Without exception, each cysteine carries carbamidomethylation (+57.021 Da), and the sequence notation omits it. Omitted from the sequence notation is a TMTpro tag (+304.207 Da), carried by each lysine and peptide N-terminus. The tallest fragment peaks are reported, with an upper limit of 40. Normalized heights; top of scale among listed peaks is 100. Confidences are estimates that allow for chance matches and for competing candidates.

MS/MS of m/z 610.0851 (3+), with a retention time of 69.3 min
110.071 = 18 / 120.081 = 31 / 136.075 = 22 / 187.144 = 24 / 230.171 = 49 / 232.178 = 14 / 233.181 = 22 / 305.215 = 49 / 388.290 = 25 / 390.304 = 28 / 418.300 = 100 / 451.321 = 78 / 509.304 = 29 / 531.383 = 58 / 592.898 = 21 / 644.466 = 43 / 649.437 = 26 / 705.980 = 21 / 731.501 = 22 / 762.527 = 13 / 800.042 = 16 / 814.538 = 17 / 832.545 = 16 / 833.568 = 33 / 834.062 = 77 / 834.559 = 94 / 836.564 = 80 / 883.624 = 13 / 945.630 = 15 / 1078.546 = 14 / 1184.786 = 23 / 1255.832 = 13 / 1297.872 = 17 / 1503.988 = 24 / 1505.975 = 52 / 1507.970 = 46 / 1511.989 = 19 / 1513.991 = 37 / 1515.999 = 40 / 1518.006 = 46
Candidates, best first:
  LILSTLKK - 0.60
  LIISTLKK - 0.35
The sequence fits with Ile and with Leu.
Observed mass: 1827.233 Da
Ion assignments, taking the likeliest candidate: b1 418.30, y1 451.32, b2 531.38, cleaved tag 305.22, b3 644.47, a1 390.30, y6^2+ 649.44, y5 1184.79, b4 731.50, y7^2+ 705.98, y5^2+ 592.90, b5-H2O 814.54, y6 1297.87, b5 832.55, b6 945.63, y2 883.62

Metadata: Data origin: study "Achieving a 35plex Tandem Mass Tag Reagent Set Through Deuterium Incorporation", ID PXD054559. Source organism: Homo sapiens. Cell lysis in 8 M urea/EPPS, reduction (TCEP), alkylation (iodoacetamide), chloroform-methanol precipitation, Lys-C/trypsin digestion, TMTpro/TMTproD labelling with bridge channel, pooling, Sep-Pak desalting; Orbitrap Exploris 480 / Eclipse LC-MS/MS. Recorded for this sample: material: cells. The protein sample was treated with trypsin for digestion. MS/MS fragmentation: HCD.